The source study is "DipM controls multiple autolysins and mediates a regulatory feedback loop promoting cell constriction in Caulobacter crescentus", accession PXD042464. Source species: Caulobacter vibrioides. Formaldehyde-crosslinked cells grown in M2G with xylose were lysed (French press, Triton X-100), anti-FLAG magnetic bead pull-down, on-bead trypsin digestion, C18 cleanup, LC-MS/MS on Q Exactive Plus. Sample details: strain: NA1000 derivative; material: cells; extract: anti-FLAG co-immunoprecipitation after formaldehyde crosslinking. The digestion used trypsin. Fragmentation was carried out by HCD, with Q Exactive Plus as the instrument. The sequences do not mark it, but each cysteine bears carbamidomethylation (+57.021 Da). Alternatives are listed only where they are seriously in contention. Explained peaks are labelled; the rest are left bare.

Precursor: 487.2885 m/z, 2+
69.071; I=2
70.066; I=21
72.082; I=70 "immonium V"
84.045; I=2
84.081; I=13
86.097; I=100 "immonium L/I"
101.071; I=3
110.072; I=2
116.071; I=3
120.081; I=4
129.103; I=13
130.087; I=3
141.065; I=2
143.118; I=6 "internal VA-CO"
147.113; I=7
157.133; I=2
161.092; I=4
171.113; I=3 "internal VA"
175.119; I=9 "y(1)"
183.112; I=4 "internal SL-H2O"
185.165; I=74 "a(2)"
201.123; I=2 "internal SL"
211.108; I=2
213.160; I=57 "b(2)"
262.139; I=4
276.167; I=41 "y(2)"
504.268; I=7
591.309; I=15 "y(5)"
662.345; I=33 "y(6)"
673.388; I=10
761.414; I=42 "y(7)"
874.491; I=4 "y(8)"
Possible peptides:
- VLVASLDTR (0.99)
Modified residues: none
Calculated monoisotopic mass: 972.5604 Da
Precursor error: +2.1 ppm
Intensity explained: 82%
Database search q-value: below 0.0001
Protein: Signal recognition particle protein (srp, A0A0H3CCF4)
Taxon: Caulobacter vibrioides
Order not fixed by the main ion series: S5-D7